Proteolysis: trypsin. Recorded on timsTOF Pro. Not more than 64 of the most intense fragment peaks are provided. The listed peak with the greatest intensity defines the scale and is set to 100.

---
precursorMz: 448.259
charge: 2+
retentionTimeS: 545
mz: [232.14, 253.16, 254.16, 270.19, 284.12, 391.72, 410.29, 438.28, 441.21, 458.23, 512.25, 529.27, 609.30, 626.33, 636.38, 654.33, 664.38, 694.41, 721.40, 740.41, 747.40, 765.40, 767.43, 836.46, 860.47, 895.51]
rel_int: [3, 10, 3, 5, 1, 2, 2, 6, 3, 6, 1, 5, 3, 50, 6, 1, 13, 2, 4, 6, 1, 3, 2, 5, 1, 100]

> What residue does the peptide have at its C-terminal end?
R, that is, arginine.

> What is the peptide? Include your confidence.
  LRPAPQ[Deamidated]GR	98%

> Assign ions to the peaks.
y2 = 232.14; b2-NH3 = 253.16; int(RP) = 254.16; b2 = 270.19; int(PQ[Deamidated]G) = 284.12; y7^2 = 391.72; a4 = 410.29; b4 = 438.28; y4-NH3 = 441.21; y4 = 458.23; y5-NH3 = 512.25; y5 = 529.27; y6-NH3 = 609.30; y6 = 626.33; a6 = 636.38; b6 = 664.38; b7 = 721.40; y7-NH3 = 765.40; prec = 895.51

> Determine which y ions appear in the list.
y2, y4, y5, y6 and y7.

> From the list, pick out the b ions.
b2, b4, b6 and b7.

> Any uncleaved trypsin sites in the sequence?
No missed cleavages.

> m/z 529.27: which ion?
The peak at m/z 529.27 is y5: the last 5 residues (APQGR), charge 1+.